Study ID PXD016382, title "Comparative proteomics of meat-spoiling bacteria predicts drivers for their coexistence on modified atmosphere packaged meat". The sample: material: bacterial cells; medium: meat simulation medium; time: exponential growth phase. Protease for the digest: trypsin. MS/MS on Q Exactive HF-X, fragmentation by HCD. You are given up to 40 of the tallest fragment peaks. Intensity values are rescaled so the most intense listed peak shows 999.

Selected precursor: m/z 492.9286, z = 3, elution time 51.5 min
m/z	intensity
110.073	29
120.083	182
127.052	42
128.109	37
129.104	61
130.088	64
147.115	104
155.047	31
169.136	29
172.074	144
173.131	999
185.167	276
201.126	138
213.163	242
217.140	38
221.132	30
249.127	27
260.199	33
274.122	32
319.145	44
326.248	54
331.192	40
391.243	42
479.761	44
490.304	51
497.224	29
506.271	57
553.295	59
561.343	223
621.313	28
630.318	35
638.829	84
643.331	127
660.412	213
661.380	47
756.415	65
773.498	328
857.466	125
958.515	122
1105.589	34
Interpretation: SLGNFTTIHDMLK
How sure: 0.99
Calculated monoisotopic mass: 1475.7442 Da | Precursor error: +13.3 ppm | Intensity explained: 61% | Order not fixed by the main ion series: S1-L2, G3-N4
Peak annotations: {"y1": 147.12, "y2": 260.20, "y3": 391.24, "y4": 506.27, "y5": 643.33, "y6": 756.42, "y7": 857.47, "y8": 958.52, "y8²⁺": 479.76, "y9": 1105.59, "y9²⁺": 553.30, "y11²⁺": 638.83, "b2": 201.13, "y1-H2O": 129.10, "y1-NH3": 130.09, "y11-NH3²⁺": 630.32, "a2": 173.13, "GN internal": 172.07, "FT-CO internal": 221.13, "FT internal": 249.13, "GNF internal": 319.15, "IHDM internal": 497.22, "immonium H": 110.07, "immonium F": 120.08}
Further peaks fit a co-eluting peptide: LVIVALTTR, 2+, precursor 493.33. Ions: b2 213.16, b3 326.25, y4 490.30, y5 561.34, y6 660.41, y7 773.50